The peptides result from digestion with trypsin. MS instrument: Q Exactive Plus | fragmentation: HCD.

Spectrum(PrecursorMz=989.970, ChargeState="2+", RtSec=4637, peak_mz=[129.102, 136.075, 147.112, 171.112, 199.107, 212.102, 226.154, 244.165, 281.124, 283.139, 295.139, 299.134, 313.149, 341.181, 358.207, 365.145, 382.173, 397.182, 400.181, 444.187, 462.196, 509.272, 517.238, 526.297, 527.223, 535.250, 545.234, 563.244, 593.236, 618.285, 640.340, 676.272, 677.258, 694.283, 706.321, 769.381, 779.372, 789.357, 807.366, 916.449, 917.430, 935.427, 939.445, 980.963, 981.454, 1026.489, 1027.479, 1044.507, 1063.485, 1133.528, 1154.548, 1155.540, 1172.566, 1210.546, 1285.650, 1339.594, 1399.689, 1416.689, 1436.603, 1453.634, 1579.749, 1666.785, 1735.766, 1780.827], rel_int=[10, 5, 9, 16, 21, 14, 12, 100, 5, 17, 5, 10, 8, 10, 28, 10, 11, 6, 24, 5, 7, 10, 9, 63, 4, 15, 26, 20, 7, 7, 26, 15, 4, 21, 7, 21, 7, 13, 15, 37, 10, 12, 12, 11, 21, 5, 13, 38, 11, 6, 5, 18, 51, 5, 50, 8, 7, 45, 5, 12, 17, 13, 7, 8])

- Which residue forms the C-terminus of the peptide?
  K (lysine).

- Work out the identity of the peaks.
  y1 at 147.112; y2 at 244.165; y3 at 358.207; y5 at 526.297; y6 at 640.340; y7 at 769.381; y8 at 916.449; y9 at 1044.507; y10 at 1172.566; y11 at 1285.650; y12 at 1416.689; y13 at 1579.749; y14 at 1666.785; y15 at 1780.827; y16++ at 939.445; b2 at 199.107; b3 at 313.149; b4 at 400.181; b5 at 563.244; b6 at 694.283; b7 at 807.366; b8 at 935.427; b9 at 1063.485; b10 at 1210.546; b11 at 1339.594; b12 at 1453.634; b15 at 1735.766; y1-H2O at 129.102; y2-H2O at 226.154; y3-NH3 at 341.181; y5-NH3 at 509.272; y9-H2O at 1026.489; y9-NH3 at 1027.479; y10-H2O at 1154.548; y10-NH3 at 1155.540; b3-H2O at 295.139; b4-H2O at 382.173; b5-H2O at 545.234; b6-H2O at 676.272; b6-NH3 at 677.258; b7-H2O at 789.357; b12-NH3 at 1436.603; a2 at 171.112; a5 at 535.250; a7 at 779.372; p-H2O++ at 980.963; p-NH3++ at 981.454; int PN at 212.102; int PNS-H2O at 281.124; int NPA at 283.139; int PNS at 299.134; int NSY at 365.145; int NPAN at 397.182; int PNSY at 462.196; int PNSYM at 593.236; int PNSYML at 706.321; imm Y at 136.075

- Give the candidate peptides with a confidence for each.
  TPNSYMLQQFENPANPK
Reliability: secure, 99%

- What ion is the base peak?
  m/z 244.165 = y2; the last 2 residues (PK), charge 1+.

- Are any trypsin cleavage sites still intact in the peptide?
  None.

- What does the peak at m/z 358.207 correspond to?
  Ion: y3. m/z: 358.207. Corresponds to the last 3 residues (NPK), charge 1+.